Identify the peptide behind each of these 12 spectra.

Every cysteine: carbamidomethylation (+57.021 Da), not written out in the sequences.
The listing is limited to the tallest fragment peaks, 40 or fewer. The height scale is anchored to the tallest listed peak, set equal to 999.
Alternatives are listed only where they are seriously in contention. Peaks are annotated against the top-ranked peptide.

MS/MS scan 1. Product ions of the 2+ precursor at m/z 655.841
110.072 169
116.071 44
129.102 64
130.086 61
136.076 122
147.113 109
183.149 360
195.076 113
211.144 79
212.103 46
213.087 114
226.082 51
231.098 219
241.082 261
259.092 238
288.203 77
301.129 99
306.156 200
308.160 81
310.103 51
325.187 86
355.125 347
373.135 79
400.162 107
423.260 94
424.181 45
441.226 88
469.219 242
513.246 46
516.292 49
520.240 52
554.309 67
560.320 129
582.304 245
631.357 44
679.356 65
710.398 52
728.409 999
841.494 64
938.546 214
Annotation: H immonium = 110.072; y1-H2O = 129.102; y1-NH3 = 130.086; Y immonium = 136.076; y1 = 147.113; internal PI-CO = 183.149; internal PI = 211.144; internal NP = 212.103; a2 = 231.098; b2-H2O = 241.082; b2 = 259.092; internal HY = 301.129; internal PAH = 306.156; internal NPI = 325.187; b3-H2O = 355.125; b3 = 373.135; y3 = 423.260; internal PAHY = 469.219; internal PIPAH = 516.292; y4 = 560.320; internal PAHYL = 582.304; y5 = 631.357; internal PIPAHY = 679.356; y6 = 728.409; y7 = 841.494; y8 = 938.546
Sequence: EENPIPAHYLK
Probability correct: 99%
Other contenders: none found
Intensity explained: 83%
Measured neutral mass: 1309.667 Da
Order not fixed by the main ion series: Y9-L10

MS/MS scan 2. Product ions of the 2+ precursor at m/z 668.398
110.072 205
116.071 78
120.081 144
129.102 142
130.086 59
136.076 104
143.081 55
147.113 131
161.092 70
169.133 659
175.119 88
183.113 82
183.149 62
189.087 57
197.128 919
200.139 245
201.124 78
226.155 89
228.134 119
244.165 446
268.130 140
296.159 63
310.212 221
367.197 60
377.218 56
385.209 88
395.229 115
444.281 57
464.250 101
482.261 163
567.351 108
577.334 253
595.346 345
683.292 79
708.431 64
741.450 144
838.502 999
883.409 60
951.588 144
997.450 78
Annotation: y1-H2O = 129.102; y1-NH3 = 130.086; y1 = 147.113; a2 = 161.092; internal PV-CO = 169.133; internal TV-H2O = 183.113; b2 = 189.087; internal PV = 197.128; internal TV = 201.124; y2-H2O = 226.155; y2 = 244.165; b3-H2O = 268.130; internal PPT = 296.159; internal PVL = 310.212; b4-H2O = 367.197; b4 = 385.209; internal PPTV = 395.229; y4 = 444.281; internal PPTVS = 482.261; a6 = 567.351; b6-H2O = 577.334; b6 = 595.346; y7 = 741.450; y8 = 838.502; y9 = 951.588
Sequence: STPVLPPTVSIPK
Probability correct: 99%
Other contenders: none found
Intensity explained: 79%
Measured neutral mass: 1334.781 Da
Order not fixed by the main ion series: S1-T2, P3-V4, P7-V9, S10-I11

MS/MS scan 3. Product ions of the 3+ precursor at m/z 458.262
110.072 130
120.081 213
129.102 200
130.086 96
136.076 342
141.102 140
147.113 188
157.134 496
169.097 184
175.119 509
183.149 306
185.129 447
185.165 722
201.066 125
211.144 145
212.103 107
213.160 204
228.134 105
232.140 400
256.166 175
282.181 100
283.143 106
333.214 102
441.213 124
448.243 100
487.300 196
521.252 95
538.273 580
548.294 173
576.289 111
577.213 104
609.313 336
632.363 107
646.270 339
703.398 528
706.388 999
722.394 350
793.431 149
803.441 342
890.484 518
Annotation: H immonium = 110.072; a2 = 157.134; y1 = 175.119; b2 = 185.129; b3 = 256.166; internal PAL = 282.181; internal NPA = 283.143; y4-NH3 = 521.252; y4 = 538.273; y5 = 609.313; y6 = 722.394; y7 = 793.431; y8 = 890.484
Sequence: LAALNPALAPHER
Probability correct: 99%
Other contenders: none found
Intensity explained: 37%
Measured neutral mass: 1371.764 Da
Order not fixed by the main ion series: L1-A2, L4-N5, P10-E12

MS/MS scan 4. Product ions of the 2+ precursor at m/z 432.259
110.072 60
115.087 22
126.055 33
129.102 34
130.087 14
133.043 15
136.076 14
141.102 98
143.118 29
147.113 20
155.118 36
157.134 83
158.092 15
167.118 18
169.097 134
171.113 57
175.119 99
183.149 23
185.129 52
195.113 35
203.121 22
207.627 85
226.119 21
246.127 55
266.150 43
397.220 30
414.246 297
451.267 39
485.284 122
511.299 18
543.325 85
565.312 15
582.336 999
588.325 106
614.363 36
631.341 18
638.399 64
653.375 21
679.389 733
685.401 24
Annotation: internal AP-CO = 141.102; a2 = 157.134; y1-NH3 = 158.092; b2-H2O = 167.118; internal AP = 169.097; y1 = 175.119; b2 = 185.129; internal PP = 195.113; y4 2+ = 207.627; internal APP = 266.150; y4-NH3 = 397.220; y4 = 414.246; y5 = 485.284; y6-NH3 = 565.312; y6 = 582.336; y7 = 679.389
Sequence: LAPPAPAAR
Probability correct: 99%
Other contenders: none found
Intensity explained: 77%
Measured neutral mass: 862.503 Da
Order not fixed by the main ion series: L1-A2, P6-A8

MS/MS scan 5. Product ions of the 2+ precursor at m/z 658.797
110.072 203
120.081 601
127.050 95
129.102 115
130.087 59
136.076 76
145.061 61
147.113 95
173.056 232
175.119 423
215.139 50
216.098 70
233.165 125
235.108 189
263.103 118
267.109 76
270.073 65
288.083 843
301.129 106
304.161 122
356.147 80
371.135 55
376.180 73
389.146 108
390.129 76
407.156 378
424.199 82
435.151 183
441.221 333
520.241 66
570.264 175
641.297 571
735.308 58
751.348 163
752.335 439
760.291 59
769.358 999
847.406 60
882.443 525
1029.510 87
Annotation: H immonium = 110.072; F immonium = 120.081; a2 = 145.061; b2 = 173.056; y1 = 175.119; internal DF-CO = 235.108; internal DF = 263.103; internal EH = 267.109; b3-H2O = 270.073; b3 = 288.083; y2 = 304.161; y6-H2O 2+ = 376.180; a4 = 407.156; y3-NH3 = 424.199; b4 = 435.151; y3 = 441.221; y4 = 570.264; y5 = 641.297; y6-H2O = 751.348; y6-NH3 = 752.335; y6 = 769.358; y7 = 882.443; y8 = 1029.510
Sequence: GDDFIQAEHER
Probability correct: 99%
Other contenders: none found
Intensity explained: 84%
Measured neutral mass: 1315.579 Da
Order not fixed by the main ion series: G1-D2

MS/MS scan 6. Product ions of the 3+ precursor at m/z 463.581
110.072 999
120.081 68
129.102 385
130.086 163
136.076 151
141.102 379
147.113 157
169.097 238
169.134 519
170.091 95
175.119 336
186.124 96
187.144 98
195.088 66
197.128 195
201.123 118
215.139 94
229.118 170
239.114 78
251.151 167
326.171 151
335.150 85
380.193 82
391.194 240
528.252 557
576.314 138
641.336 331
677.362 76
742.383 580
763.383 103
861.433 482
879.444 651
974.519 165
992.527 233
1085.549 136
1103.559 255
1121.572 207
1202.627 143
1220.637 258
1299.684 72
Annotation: H immonium = 110.072; a2 = 141.102; b2 = 169.097; internal PV-CO = 169.134; y1 = 175.119; internal TL-CO = 187.144; internal PV = 197.128; internal VE-CO = 201.123; internal TL = 215.139; internal VE = 229.118; internal HT = 239.114; internal LH = 251.151; internal PVE = 326.171; internal ELH = 380.193; y3 = 391.194; y4 = 528.252; internal PVELH = 576.314; y5 = 641.336; internal PVELHT = 677.362; y6 = 742.383; y7-H2O = 861.433; y7 = 879.444; y8-H2O = 974.519; y8 = 992.527; y9-H2O = 1103.559; y9 = 1121.572; y10-H2O = 1202.627; y10 = 1220.637; y11-H2O = 1299.684
Sequence: APVELHTLHSER
Probability correct: 99%
Other contenders: none found
Intensity explained: 84%
Measured neutral mass: 1387.721 Da
Order not fixed by the main ion series: A1-P2, S10-E11

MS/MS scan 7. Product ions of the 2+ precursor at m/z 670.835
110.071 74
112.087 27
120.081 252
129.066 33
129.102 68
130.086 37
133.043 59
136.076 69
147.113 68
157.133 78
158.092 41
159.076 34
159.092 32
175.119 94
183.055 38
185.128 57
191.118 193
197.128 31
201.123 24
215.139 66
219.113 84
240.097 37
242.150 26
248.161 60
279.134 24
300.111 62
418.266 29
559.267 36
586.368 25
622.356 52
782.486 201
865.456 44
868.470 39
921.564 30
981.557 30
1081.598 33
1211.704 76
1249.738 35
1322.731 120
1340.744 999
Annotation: F immonium = 120.081; y1-H2O = 129.102; y1-NH3 = 130.086; y1 = 147.113; W immonium = 159.092; a2 = 191.118; b2 = 219.113; y2 = 248.161; y4 = 418.266; y6 = 622.356; y8 = 865.456
Sequence: AFEQGWGFAVTK
Probability correct: 99%
Other contenders: none found
Intensity explained: 27%
Measured neutral mass: 1339.655 Da
Order not fixed by the main ion series: A1-F2, E3-Q4, G5-W6, G7-F8, A9-V10

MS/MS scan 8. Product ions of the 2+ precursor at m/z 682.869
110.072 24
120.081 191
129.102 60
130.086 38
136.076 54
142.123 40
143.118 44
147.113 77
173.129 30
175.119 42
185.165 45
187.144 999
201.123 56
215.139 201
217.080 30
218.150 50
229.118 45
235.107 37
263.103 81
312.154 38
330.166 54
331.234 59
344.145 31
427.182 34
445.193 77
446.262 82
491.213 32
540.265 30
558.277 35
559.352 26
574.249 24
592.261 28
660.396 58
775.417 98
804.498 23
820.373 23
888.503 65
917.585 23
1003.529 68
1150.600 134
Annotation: F immonium = 120.081; y1-H2O = 129.102; y1-NH3 = 130.086; y1 = 147.113; a2 = 187.144; y2-NH3 = 201.123; b2 = 215.139; internal DT = 217.080; y2 = 218.150; internal DI = 229.118; internal FD-CO = 235.107; internal FD = 263.103; internal IDT-H2O = 312.154; internal IDT = 330.166; y3 = 331.234; internal DID = 344.145; internal DIDT = 445.193; y4 = 446.262; internal FDID = 491.213; y6 = 660.396; y7 = 775.417; y8 = 888.503; y9 = 1003.529; y10 = 1150.600
Sequence: TIFDIDTIDLAK
Probability correct: 99%
Other contenders: none found
Intensity explained: 84%
Measured neutral mass: 1363.723 Da
Order not fixed by the main ion series: T1-I2, T7-I8

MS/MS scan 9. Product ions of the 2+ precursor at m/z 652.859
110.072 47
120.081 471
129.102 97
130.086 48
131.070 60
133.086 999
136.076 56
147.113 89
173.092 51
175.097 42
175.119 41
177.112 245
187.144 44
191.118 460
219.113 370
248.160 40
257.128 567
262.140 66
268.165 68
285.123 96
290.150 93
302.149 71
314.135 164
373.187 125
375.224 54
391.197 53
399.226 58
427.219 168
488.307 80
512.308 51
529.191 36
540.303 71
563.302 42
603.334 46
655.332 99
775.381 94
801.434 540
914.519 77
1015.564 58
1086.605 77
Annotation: F immonium = 120.081; y1-H2O = 129.102; y1-NH3 = 130.086; y1 = 147.113; internal AT = 173.092; a2 = 191.118; b2 = 219.113; y2 = 262.140; b3 = 290.150; internal PTD = 314.135; b4-H2O = 373.187; y3 = 375.224; b4 = 391.197; internal LPTD = 427.219; y4 = 488.307; internal PTDLL = 540.303; y5 = 603.334; internal PTDLLD = 655.332; y7 = 801.434; y8 = 914.519; y9 = 1015.564; y10 = 1086.605
Sequence: AFATLPTDLLDK
Probability correct: 99%
Other contenders: none found
Intensity explained: 56%
Measured neutral mass: 1303.703 Da
Order not fixed by the main ion series: A1-F2, P6-T7

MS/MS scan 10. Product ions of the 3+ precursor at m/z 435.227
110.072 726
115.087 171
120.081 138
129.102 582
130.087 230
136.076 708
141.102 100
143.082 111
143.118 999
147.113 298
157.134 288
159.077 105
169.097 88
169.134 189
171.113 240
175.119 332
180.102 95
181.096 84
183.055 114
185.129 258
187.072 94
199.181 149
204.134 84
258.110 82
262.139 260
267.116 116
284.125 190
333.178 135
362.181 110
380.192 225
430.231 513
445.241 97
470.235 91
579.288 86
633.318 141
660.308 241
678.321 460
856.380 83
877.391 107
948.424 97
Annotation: H immonium = 110.072; y1-H2O = 129.102; y1-NH3 = 130.087; y1 = 147.113; y2 = 262.139; internal PAD = 284.125; y3 = 333.178; b3-H2O = 362.181; b3 = 380.192; y4 = 430.231; b11 2+ = 579.288; b6-H2O = 660.308; b6 = 678.321
Sequence: ELHPSNPVPADK
Probability correct: 99%
Other contenders: none found
Intensity explained: 44%
Measured neutral mass: 1302.659 Da
Order not fixed by the main ion series: E1-H3, P4-N6, P7-V8

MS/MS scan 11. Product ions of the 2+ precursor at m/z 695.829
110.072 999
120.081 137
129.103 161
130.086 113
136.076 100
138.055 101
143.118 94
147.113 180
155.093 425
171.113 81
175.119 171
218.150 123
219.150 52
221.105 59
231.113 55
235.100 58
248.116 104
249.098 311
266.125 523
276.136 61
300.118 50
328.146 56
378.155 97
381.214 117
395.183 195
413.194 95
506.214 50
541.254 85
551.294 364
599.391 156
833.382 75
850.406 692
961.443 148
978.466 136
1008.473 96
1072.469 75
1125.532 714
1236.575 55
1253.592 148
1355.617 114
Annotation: H immonium = 110.072; F immonium = 120.081; Y immonium = 136.076; y1 = 175.119; b2-H2O = 248.116; b2-NH3 = 249.098; b2 = 266.125; internal QF = 276.136; internal PSD = 300.118; b3-H2O = 395.183; b3 = 413.194; b4 = 541.254; y4 = 551.294; y7-NH3 = 833.382; y7 = 850.406; y8-NH3 = 961.443; y8 = 978.466; y9 = 1125.532; y10-NH3 = 1236.575; y10 = 1253.592
Sequence: HQFQPSDVNYR
Probability correct: 99%
Other contenders: none found
Intensity explained: 70%
Measured neutral mass: 1389.643 Da
Order not fixed by the main ion series: P5-D7, V8-Y10

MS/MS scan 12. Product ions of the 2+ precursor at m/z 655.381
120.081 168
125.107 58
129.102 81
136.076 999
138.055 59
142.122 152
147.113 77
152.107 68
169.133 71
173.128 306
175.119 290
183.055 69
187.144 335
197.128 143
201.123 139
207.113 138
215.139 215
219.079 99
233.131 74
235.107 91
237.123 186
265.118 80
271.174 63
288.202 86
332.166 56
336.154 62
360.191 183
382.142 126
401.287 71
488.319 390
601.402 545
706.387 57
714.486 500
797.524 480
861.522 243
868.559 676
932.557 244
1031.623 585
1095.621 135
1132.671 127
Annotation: Y immonium = 136.076; internal LS-CO = 173.128; y1 = 175.119; a2 = 187.144; b2-H2O = 197.128; internal LS = 201.123; internal YA-CO = 207.113; b2 = 215.139; internal AM(+15.99) = 219.079; internal YA = 235.107; internal TY-CO = 237.123; internal TY = 265.118; y2-NH3 = 271.174; y2 = 288.202; internal AM(+15.99)I = 332.166; internal TYA = 336.154; b3-H2O = 360.191; internal YAM(+15.99) = 382.142; y3 = 401.287; y4 = 488.319; y5 = 601.402; y6 = 714.486; y7-CH4SO = 797.524; y7 = 861.522; y8-CH4SO = 868.559; y8 = 932.557; y9-CH4SO = 1031.623; y9 = 1095.621; y10-CH4SO = 1132.671
Sequence: LTYAM(+15.99)ILSLLR
Probability correct: 99%
Other contenders: none found
Intensity explained: 89%
Measured neutral mass: 1308.747 Da
Order not fixed by the main ion series: L1-T2

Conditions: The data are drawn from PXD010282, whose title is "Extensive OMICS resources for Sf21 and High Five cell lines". Species in the dataset: Spodoptera frugiperda and Trichoplusia ni. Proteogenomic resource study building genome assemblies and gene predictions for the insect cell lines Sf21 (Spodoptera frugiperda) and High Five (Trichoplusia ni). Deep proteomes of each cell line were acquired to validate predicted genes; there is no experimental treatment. Cleaved with trypsin. The software merged each recognised isotope cluster into one peak at charge 1.